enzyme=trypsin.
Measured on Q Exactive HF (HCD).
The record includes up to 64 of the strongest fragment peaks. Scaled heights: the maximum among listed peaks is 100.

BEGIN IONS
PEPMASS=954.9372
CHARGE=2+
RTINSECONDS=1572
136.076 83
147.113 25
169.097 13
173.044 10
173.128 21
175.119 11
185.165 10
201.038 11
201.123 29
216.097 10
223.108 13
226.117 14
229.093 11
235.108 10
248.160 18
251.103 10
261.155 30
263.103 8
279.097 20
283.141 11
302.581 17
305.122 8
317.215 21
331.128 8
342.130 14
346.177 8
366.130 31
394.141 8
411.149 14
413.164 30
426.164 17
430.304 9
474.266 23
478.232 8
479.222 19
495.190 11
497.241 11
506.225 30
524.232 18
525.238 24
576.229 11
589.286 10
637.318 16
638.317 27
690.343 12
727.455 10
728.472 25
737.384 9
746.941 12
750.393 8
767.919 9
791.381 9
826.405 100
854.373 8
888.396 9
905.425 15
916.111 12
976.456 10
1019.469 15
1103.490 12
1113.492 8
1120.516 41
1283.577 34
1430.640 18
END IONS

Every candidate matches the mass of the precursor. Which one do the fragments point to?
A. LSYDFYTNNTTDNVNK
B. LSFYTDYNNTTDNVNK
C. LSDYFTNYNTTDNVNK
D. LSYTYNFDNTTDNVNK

A

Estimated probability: 99%
Identified fragments:
- imm. Y, 136.076
- y1, 147.113
- a2, 173.128
- b2, 201.123
- y2, 261.155
- b3-H2O, 346.177
- internal SYD, 366.130
- internal YDF, 426.164
- y4, 474.266
- b4, 479.222
- y5, 589.286
- y6, 690.343
- y7, 791.381
- y8-NH3, 888.396
- y8, 905.425
- y9, 1019.469
- y10-NH3, 1103.490
- y10, 1120.516
- y11, 1283.577
- y12, 1430.640